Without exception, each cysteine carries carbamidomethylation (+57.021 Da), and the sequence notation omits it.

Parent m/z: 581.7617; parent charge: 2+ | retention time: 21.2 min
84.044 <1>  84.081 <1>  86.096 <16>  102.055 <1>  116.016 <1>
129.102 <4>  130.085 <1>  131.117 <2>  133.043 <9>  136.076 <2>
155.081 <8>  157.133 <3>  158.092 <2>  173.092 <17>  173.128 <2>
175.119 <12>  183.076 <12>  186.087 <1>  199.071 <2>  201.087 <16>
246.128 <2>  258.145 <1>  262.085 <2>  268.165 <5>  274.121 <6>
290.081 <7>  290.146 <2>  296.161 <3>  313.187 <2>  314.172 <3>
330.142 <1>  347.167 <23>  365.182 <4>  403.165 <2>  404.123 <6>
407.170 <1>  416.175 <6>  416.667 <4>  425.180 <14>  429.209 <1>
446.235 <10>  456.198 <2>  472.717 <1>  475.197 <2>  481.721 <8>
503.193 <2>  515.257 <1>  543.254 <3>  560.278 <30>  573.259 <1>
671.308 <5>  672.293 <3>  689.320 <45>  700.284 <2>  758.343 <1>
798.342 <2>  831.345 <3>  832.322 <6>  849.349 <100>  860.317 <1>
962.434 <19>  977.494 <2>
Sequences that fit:
1) EAICENVGDR (prob. 99%)
Modifications: only the fixed ones | Elemental formula: C45H75N15O19S | Theoretical neutral mass: 1161.5084 Da | Explained intensity: 89% | Cleavages seen: 8 of 9 | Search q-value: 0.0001
Explained peaks:
y1 175.119
y2 290.146
y3 347.167
y4 446.235
y5 560.278
y6 689.320
y7 849.349
y7^2 425.180
y8 962.434
y8^2 481.721
b2 201.087
b3 314.172
y1-NH3 158.092
y3-NH3 330.142
y4-NH3 429.209
y5-NH3 543.254
y6-H2O 671.308
y6-NH3 672.293
y7-H2O 831.345
y7-NH3 832.322
y7-H2O^2 416.175
y7-NH3^2 416.667
y8-H2O^2 472.717
b2-H2O 183.076
b3-H2O 296.161
b7-H2O 798.342
a1 102.055
a2 173.092
int(IC-CO) 246.128
int(CE-CO) 262.085
int(IC) 274.121
int(CE) 290.081
int(ICE) 403.165
int(CEN) 404.123
int(CENV) 503.193
immonium E-H2O 84.044
immonium L/I 86.096
immonium C(cam) 133.043

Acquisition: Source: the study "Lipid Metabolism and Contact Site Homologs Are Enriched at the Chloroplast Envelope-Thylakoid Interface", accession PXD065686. The sample is from Lathyrus oleraceus. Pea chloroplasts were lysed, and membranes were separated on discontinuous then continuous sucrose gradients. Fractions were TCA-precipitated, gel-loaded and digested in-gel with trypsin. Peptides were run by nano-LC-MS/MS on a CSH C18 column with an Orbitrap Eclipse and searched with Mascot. The sample: material: chloroplast membrane fraction; extract: sucrose gradient membrane fraction, in-gel tryptic digest. Peptides were produced with trypsin as the protease. The instrument in this experiment was Orbitrap Eclipse.